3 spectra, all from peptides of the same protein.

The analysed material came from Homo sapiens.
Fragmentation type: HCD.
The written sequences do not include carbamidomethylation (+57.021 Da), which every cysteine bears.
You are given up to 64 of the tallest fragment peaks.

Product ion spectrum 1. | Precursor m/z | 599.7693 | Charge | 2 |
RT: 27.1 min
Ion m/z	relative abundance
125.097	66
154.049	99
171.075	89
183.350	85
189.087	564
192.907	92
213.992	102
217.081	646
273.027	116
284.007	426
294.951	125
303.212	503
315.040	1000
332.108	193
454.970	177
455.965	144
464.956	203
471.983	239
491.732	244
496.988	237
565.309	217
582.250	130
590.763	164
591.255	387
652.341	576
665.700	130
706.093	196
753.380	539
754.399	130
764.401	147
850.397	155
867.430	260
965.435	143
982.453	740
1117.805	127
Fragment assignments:
189.087: a2
217.081: b2
303.212: y2
332.108: b3
491.732: y8^2
565.309: y4
590.763: precursor-H2O^2
591.255: precursor-NH3^2
652.341: y5
753.380: y6
850.397: y7-NH3
867.430: y7
965.435: y8-NH3
982.453: y8
Proposed sequence: SEDNTSFDRK
Certainty: 99%

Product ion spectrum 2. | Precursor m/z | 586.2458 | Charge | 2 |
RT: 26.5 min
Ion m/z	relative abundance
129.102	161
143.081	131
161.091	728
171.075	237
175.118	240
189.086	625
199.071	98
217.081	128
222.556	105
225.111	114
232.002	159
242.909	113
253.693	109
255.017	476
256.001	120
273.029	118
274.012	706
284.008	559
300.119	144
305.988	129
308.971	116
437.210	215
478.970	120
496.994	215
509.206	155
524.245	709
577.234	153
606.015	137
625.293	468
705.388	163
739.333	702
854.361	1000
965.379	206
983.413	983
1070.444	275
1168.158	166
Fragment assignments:
161.091: a2
171.075: b2-H2O
175.118: y1
189.086: b2
199.071: internal-SE-H2O
217.081: internal-SE
300.119: b3-H2O
437.210: y3
524.245: y4
577.234: precursor-H2O^2
625.293: y5
739.333: y6
854.361: y7
983.413: y8
1070.444: y9
Proposed sequence: TSEDNTSFDR
Certainty: 99%

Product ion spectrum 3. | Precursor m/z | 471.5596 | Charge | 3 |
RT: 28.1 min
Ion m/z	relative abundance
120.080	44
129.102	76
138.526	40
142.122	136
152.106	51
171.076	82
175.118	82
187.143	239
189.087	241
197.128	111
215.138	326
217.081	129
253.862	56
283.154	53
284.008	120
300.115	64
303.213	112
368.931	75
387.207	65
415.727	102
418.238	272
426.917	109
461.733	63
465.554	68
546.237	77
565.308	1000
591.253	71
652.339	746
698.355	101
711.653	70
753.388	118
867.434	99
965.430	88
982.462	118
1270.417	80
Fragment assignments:
120.080: immonium F
129.102: y1-H2O
171.076: internal-TS-H2O
187.143: a2
189.087: internal-TS
197.128: b2-H2O
215.138: b2
217.081: internal-SE
283.154: y4^2
303.213: y2
418.238: y3
465.554: precursor-H2O^3
546.237: b5
565.308: y4
591.253: y10-NH3^2
652.339: y5
753.388: y6
867.434: y7
965.430: y8-NH3
982.462: y8
Proposed sequence: LTSEDNTSFDRK
Certainty: 99%

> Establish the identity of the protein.
Src-like-adapter (SLA, Q13239).

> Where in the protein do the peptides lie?
LTSEDNTSFDRK (239-250), TSEDNTSFDR (240-249), SEDNTSFDRK (241-250).

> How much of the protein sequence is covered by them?
12 of the 276 residues, or 4%.